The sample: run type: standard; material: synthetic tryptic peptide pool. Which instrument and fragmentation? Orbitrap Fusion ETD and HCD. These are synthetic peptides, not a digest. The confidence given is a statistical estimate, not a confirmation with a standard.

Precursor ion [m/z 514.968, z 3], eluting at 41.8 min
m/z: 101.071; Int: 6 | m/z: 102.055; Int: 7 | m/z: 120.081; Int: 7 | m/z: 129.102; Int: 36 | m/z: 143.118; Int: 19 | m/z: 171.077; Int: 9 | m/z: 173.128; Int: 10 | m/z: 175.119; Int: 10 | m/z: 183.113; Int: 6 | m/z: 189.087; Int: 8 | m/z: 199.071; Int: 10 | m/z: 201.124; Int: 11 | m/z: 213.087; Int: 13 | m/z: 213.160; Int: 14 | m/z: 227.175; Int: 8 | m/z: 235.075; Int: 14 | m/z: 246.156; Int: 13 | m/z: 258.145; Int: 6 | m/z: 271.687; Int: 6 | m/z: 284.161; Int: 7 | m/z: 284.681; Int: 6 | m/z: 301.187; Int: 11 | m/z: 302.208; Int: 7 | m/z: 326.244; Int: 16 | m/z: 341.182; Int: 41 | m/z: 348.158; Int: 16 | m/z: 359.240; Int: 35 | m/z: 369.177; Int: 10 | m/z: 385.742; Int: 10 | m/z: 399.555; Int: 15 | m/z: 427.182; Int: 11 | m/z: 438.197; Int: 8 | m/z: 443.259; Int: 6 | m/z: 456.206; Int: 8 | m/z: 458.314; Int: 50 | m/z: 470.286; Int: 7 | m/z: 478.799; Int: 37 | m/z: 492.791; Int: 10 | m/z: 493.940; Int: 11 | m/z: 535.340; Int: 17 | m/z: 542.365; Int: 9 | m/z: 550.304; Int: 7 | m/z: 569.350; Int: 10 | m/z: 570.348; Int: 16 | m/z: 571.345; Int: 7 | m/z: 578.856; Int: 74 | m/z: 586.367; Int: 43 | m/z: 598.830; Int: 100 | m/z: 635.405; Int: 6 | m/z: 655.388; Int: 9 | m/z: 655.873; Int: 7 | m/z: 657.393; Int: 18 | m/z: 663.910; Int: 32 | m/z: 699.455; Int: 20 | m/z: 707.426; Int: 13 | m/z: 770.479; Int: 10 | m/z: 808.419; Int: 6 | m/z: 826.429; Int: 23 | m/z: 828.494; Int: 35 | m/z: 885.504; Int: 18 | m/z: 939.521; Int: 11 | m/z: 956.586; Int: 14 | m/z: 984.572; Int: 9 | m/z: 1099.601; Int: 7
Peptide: ESGISLKEIQVLAR, probability 0.99
Formula: C67H119N19O22
Calculated monoisotopic mass: 1541.8777 Da
Matched intensity: 52%
Backbone bonds with an ion: 12 of 13
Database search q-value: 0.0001
Neutral mass: 1541.882 Da
Residues whose order the peaks leave open: G3-I4
Fragment assignments: 101.071 = Imm-Q; 102.055 = a1; 173.128 = internal IS-28; 175.119 = y1; 183.113 = internal IS-18; 189.087 = a2; 199.071 = b2-18; 201.124 = internal IS; 213.160 = internal VL; 246.156 = y2; 258.145 = internal KE; 359.240 = y3; 369.177 = b4-18; 456.206 = b5-18; 458.314 = y4; 470.286 = y8-17^2+; 478.799 = y8^2+; 535.340 = y9^2+; 570.348 = y10-17^2+; 578.856 = y10^2+; 586.367 = y5; 663.910 = y12^2+; 699.455 = y6; 707.426 = y13^2+; 826.429 = b8-18; 828.494 = y7; 939.521 = b9-18; 956.586 = y8
Apparently also in the isolation window: M[+15.9949]SLPDVDLDLKGPK [z=3] - 235.075 = b2; 301.187 = y3; 348.158 = b3; 542.365 = y5; 657.393 = y6; 770.479 = y7; 885.504 = y8; 984.572 = y9; 1099.601 = y10